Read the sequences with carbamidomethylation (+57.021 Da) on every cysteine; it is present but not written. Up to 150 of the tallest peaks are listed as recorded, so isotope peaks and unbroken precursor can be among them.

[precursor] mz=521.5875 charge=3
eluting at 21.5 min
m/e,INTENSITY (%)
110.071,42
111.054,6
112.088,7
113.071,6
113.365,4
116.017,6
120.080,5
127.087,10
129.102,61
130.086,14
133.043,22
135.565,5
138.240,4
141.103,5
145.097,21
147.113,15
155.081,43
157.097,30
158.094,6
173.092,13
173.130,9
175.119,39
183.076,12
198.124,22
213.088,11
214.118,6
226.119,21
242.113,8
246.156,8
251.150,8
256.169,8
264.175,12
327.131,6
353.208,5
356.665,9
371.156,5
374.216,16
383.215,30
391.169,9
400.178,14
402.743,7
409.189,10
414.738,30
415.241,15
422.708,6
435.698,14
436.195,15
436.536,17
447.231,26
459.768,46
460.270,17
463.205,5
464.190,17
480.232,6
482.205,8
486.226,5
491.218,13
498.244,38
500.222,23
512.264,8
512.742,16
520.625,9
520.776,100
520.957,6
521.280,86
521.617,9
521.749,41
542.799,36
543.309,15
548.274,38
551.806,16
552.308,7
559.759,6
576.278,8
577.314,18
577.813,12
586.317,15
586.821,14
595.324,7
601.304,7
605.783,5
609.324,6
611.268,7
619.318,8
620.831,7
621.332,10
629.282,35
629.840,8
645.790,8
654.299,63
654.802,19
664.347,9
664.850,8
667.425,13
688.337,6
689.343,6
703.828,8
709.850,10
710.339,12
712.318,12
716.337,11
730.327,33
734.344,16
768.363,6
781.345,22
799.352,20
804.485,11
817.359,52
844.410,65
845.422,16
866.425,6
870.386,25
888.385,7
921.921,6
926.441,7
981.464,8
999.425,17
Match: GVVPDNHPNCVGAAR [0.99]
Formula: C64H103N23O21S
Monoisotopic mass: 1561.7420 Da
Error: -0.8 ppm
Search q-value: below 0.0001
Residues whose order the peaks leave open: G1-V2, D5-N6, P8-V11, G12-A13
What each peak is: 175.119 = y1 +R | 246.156 = y2 +A | 374.216 = y4 +GA | 844.410 = y8 | 422.708 = y8++ | 981.464 = y9 +H | 605.783 = y11++ +DN | 654.299 = y12++ +P | 436.536 = y12+++ | 703.828 = y13++ +V | 157.097 = b2 +GV | 256.169 = b3 +V | 158.094 = y1-NH3 | 730.327 = y7-NH3 | 645.790 = y12-NH3++ | 129.102 = a2 | 327.131 = int(PDN) | 463.205 = int(NHPN) | 464.190 = int(PDNH) | 110.071 = immonium H | 112.088 = immonium R-NH3 | 133.043 = immonium C(cam) | 654.802 = y12++ isotope

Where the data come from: Species listed for the study: Homo sapiens and Mus musculus. Recorded for this sample: strain: C57BL/6; material: cerebellum; genotype: wild type; extract: whole tissue lysate (8 M urea); method: Orbitrap Exploris 480. Peptides were generated by digestion with trypsin. Ion dissociation was performed by HCD.